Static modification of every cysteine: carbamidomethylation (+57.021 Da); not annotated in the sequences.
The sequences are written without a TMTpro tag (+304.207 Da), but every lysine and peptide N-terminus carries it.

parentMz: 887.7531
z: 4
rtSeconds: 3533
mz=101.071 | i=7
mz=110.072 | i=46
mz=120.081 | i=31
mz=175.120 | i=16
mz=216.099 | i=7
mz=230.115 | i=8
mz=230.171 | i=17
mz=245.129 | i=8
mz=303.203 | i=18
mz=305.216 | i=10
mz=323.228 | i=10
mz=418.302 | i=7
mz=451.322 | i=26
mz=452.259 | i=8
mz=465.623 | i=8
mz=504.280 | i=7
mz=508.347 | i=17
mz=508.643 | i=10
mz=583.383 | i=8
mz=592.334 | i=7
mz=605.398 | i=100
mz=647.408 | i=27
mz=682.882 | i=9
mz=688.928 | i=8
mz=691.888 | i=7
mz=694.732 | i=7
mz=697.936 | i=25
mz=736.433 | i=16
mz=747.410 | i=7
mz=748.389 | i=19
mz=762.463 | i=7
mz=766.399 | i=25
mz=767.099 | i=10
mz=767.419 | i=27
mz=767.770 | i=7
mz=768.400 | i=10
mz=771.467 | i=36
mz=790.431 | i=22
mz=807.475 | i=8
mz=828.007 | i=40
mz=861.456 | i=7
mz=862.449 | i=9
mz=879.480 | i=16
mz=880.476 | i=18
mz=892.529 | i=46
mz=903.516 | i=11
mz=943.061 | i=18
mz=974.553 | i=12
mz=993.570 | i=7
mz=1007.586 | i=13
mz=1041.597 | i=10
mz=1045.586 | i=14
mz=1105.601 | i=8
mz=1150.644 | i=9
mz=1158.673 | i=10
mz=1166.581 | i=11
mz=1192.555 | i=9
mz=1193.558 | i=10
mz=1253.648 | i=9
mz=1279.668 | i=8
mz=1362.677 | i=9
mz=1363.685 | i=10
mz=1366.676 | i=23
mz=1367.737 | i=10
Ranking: {"LSDKLQTFLETQSQALTEVAMPGK": "99%"}
Modifications: only the fixed ones | Molecular formula: C139[13C]21H266N32[15N]6O48S | Mass error: +1.2 ppm | Explained intensity: 48% | Bond coverage: 13 of 23 | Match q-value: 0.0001
Fragment assignments: 605.398 -> y(3) | 892.529 -> b(10)²⁺ | 828.007 -> b(9)²⁺ | 771.467 -> b(8)²⁺ | 120.081 -> imm F | 647.408 -> b(6)²⁺ | 451.322 -> y(1) | 697.936 -> b(7)²⁺ | 943.061 -> b(11)²⁺ | 303.203 -> y(3)²⁺ | 508.347 -> y(2) | 736.433 -> y(4) | 1041.597 -> b(13)-H2O²⁺ | 305.216 -> tag ion | 583.383 -> b(5)²⁺ | 688.928 -> b(7)-H2O²⁺ | 807.475 -> y(5) | 230.115 -> internal-QT | 762.463 -> b(8)-H2O²⁺ | 418.302 -> b(1) | 101.071 -> imm Q | 216.099 -> internal-QS
Probably mixed in: ESASSILASFGLSNEDLEELSR (3+, m/z 886.79): 175.120 -> y(1) | 504.280 -> y(4) | 592.334 -> b(3) | 766.399 -> b(5) | 879.480 -> b(6)

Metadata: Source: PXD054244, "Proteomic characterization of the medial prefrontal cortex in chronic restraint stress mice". organism=Mus musculus. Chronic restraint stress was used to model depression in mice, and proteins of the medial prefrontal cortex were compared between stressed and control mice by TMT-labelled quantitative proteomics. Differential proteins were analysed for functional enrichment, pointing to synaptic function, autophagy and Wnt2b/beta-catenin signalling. Experimental condition: material: medial prefrontal cortex. The protease here was trypsin. The mass spectrometer used for acquisition was Orbitrap Fusion Lumos.